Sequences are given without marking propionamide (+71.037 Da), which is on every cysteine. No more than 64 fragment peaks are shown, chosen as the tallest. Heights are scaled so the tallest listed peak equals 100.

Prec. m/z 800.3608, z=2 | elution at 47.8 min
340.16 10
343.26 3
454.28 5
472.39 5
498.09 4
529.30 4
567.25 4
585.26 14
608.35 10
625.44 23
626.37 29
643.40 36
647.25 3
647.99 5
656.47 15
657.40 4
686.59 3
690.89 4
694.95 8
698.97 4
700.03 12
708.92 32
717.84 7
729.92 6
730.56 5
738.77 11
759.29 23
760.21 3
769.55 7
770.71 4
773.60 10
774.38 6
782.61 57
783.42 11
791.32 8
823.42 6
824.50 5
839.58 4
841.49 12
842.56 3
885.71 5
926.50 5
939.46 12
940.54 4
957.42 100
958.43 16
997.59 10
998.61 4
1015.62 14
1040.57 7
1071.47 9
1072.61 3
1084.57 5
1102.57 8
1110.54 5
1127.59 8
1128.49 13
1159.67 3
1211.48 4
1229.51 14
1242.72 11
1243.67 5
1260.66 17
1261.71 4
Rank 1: ISGLTGNPTCSGTCF
ID confidence: 99%
Monoisotopic mass: 1598.7069 Da
Share of listed intensity explained: 60%
Measured neutral mass: 1598.707 Da
Stretches of unproven order: I1-L4, P8-T9, C14-F15
Identified fragments: 340.16 is y2, 585.26 is y5, 759.29 is y6, 957.42 is y8, 1071.47 is y9, 1128.49 is y10, 1229.51 is y11, 472.39 is b5, 529.30 is b6, 643.40 is b7, 841.49 is b9, 1015.62 is b10, 1102.57 is b11, 1159.67 is b12, 1260.66 is b13, 567.25 is y5-18, 939.46 is y8-18, 1110.54 is y10-18, 1211.48 is y11-18, 454.28 is b5-18, 625.44 is b7-18, 626.37 is b7-17, 823.42 is b9-18, 997.59 is b10-18, 1084.57 is b11-18, 343.26 is a4, 791.32 is precursor-18^2, 760.21 is y6 M+1, 842.56 is b9 M+1, 940.54 is y8-18 M+1, 958.43 is y8 M+1, 1072.61 is y9 M+1, 1261.71 is b13 M+1

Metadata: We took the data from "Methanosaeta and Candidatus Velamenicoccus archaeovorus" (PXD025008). Sample conditions: run type: fraction series; organism: Methanosaeta and Candidatus Velamenicoccus archaeovorus (enrichment culture); material: cells; medium: methanogenic medium with limonene as carbon source; extract: 10 000 S pellet (10kS cells); fraction: gel slice 10. The proteins were cleaved with trypsin. Precursors were fragmented using CID; instrument: LTQ Orbitrap Velos. Fragment tolerance: 0.5 m/z.